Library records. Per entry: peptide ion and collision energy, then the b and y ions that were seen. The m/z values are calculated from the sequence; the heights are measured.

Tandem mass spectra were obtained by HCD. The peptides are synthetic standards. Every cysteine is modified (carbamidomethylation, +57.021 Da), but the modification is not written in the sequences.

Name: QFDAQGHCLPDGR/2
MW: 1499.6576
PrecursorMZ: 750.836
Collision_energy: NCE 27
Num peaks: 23
175.119 90 y1
232.140 999 y2
276.134 90 b2
391.161 60 b3
427.701 30 y7++
444.220 799 y4
456.211 40 y8++
462.198 50 b4
520.241 110 y9++
555.759 280 y10++
557.304 220 y5
613.273 320 y11++
686.807 200 y12++
717.335 350 y6
784.337 120 b7
854.394 260 y7
911.415 589 y8
944.368 100 b8
1039.474 280 y9
1057.452 220 b9
1110.511 170 y10
1225.538 270 y11
1269.532 180 b11

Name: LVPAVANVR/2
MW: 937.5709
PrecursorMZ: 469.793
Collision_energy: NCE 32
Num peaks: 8
175.119 30 y1
213.160 70 b2
363.716 999 y7++
388.230 40 y3
459.267 240 y4
558.336 529 y5
629.373 450 y6
726.426 529 y7

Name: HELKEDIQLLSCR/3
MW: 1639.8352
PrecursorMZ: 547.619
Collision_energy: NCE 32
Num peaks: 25
175.119 120 y1
267.109 260 b2
268.136 30 y4++
319.169 40 b5++
335.150 60 y2
376.682 320 b6++
380.193 150 b3
422.182 569 y3
433.224 170 b7++
497.254 150 b8++
508.288 60 b4
535.266 919 y4
553.796 150 b9++
610.338 20 b10++
631.332 90 y10++
637.330 60 b5
648.350 999 y5
687.874 70 y11++
752.357 260 b6
776.408 470 y6
865.441 110 b7
993.500 50 b8
1004.519 40 y8
1106.584 20 b9
1133.562 50 y9

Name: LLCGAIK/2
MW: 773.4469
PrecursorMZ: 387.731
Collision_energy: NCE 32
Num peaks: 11
147.113 432 y1
227.175 122 b2
260.197 419 y2
274.647 27 y5++
331.189 27 y6++
331.234 108 y3
387.206 27 b3
388.255 823 y4
515.265 40 b5
548.286 999 y5
661.370 554 y6

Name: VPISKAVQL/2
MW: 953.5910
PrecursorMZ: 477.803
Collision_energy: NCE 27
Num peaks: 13
132.102 30 y1
197.128 90 b2
260.160 30 y2
310.213 10 b3
412.255 30 b8++
428.269 999 y8++
558.361 20 y5
596.377 50 b6
645.393 190 y6
695.445 30 b7
758.477 210 y7
823.504 20 b8
855.530 130 y8

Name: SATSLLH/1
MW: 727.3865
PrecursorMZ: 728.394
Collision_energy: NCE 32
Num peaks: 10
156.077 999 y1
159.076 60 b2
260.124 100 b3
269.161 619 y2
347.156 120 b4
382.245 110 y3
460.240 230 b5
469.277 110 y4
570.325 90 y5
573.324 90 b6

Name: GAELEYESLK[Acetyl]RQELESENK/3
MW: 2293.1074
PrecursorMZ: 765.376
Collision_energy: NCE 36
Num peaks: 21
129.066 999 b2
147.113 400 y1
258.108 749 b3
261.156 629 y2
371.193 140 b4
390.198 60 y3
477.230 450 y4
566.783 40 y9++
606.273 80 y5
651.836 80 y10++
708.378 70 y11++
719.357 180 y6
751.894 310 y12++
816.415 190 y13++
848.400 50 y7
897.947 450 y14++
962.468 310 y15++
1019.010 50 y16++
1132.559 60 y9
1302.665 50 y10
1318.664 260 b11

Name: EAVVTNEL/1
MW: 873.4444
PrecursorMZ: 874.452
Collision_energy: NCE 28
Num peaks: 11
201.087 320 b2
261.145 160 y2
300.155 999 b3
375.187 250 y3
399.224 370 b4
476.235 390 y4
500.271 350 b5
575.304 180 y5
614.314 100 b6
674.372 50 y6
743.357 440 b7

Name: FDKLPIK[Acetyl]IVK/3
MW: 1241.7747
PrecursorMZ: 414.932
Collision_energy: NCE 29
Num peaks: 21
147.113 290 y1
180.136 10 y3++
246.181 320 y2
263.103 70 b2
265.189 40 y4++
301.171 100 b5++
359.265 230 y3
370.257 220 y6++
391.198 140 b3
426.799 20 y7++
442.766 40 b7++
490.847 80 y8++
504.282 529 b4
529.371 849 y4
548.360 130 y9++
601.334 220 b5
642.455 170 y5
714.419 60 b6
739.508 999 y6
852.592 220 y7
884.524 50 b7

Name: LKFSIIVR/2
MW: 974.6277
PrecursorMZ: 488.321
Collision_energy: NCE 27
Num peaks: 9
175.119 20 y1
242.186 220 b2
387.271 40 y3
389.255 60 b3
431.779 240 y7++
500.355 40 y4
587.388 220 y5
734.456 999 y6
862.551 20 y7